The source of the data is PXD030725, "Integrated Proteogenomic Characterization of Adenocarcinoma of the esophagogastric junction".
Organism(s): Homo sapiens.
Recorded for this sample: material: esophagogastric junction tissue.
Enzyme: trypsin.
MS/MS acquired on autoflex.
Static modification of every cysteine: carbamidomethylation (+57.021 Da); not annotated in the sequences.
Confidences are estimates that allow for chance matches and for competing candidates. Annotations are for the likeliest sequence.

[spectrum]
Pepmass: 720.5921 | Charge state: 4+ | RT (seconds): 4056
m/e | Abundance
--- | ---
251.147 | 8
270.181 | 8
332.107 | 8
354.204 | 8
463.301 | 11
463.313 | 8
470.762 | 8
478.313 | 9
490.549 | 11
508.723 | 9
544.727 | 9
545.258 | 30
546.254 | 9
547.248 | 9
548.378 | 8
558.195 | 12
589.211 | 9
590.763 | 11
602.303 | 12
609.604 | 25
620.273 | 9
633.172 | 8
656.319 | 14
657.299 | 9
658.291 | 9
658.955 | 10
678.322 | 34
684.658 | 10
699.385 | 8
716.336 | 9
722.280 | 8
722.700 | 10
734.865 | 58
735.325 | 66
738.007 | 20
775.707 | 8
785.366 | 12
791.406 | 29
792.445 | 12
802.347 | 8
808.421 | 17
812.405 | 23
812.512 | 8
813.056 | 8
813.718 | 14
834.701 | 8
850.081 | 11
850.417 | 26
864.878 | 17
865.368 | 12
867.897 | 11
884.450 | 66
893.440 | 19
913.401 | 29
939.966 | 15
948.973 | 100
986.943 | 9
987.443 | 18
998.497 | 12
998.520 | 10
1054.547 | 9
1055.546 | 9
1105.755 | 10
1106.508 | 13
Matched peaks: 545.258 -> y(5), 802.347 -> y(7) +PC, 735.325 -> y(13)^2, 490.549 -> y(13)^3, 864.878 -> y(15)^2 +CV, 913.401 -> y(16)^2 +P, 986.943 -> y(17)^2 +F, 658.291 -> y(17)^3, 812.405 -> y(21)^3, 850.081 -> y(22)^3 +L, 332.107 -> b(3) +DSE, 808.421 -> b(7), 1054.547 -> b(9) +VF, 656.319 -> b(11)^2 +PC, 716.336 -> p-NH3^4, 463.301 -> int LIHV, 850.417 -> y(22)^3 iso1, 987.443 -> y(17)^2 iso1, 1055.546 -> b(9) iso1
Peptide call: DSELLIHVFPCVPERPGMPCPGEDK
Probability: 90%
Modified residues: only the fixed ones
Theoretical neutral mass: 2878.3452 Da
Bonds covered: 10 of 24
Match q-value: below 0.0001
Protein's organism: Homo sapiens